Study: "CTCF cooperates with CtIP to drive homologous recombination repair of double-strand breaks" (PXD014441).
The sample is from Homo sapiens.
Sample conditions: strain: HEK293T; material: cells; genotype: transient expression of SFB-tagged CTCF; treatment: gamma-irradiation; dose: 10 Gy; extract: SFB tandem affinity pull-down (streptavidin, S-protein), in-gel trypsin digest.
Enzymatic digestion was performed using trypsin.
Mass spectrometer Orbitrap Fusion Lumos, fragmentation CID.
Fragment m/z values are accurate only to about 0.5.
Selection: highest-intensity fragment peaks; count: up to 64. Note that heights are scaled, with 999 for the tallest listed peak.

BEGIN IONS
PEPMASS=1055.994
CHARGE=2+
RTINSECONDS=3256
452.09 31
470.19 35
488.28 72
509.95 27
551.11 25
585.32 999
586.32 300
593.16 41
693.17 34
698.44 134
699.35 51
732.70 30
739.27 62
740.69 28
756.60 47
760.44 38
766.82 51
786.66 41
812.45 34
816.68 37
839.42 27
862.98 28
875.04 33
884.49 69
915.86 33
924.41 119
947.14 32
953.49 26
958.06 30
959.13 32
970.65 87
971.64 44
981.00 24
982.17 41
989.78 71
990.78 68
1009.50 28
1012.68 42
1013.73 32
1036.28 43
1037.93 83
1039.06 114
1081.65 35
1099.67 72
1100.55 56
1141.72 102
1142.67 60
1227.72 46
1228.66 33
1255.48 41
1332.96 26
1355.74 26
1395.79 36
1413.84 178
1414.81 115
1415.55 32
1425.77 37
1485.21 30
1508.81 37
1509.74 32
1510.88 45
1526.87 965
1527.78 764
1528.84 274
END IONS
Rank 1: VGANGEVETLEQGELPPQED, probable, 90%
Formula: C88H139N23O37; Calculated mass: 2109.9702 Da; Explained intensity: 71%; Taxon: Homo sapiens; Precursor neutral mass: 2109.973 Da; Specificity: one end was not made by the enzyme; Order not fixed by the main ion series: V1-E8, T9-L10, G13-E14, P17-D20
Peak annotations:
m/z 488.28: y4
m/z 585.32: y5
m/z 586.32: y5 isotope
m/z 698.44: y6
m/z 699.35: y6 isotope
m/z 756.60: b8
m/z 839.42: b9-H2O
m/z 884.49: y8
m/z 953.49: b10-NH3
m/z 970.65: b10
m/z 971.64: b10 isotope
m/z 1012.68: y9
m/z 1013.73: y9 isotope
m/z 1081.65: b11-H2O
m/z 1099.67: b11
m/z 1100.55: b11 isotope
m/z 1141.72: y10
m/z 1142.67: y10 isotope
m/z 1227.72: b12
m/z 1228.66: b12 isotope
m/z 1355.74: y12
m/z 1395.79: b14-H2O
m/z 1413.84: b14
m/z 1414.81: b14 isotope
m/z 1508.81: b15-H2O
m/z 1526.87: b15
m/z 1527.78: b15 isotope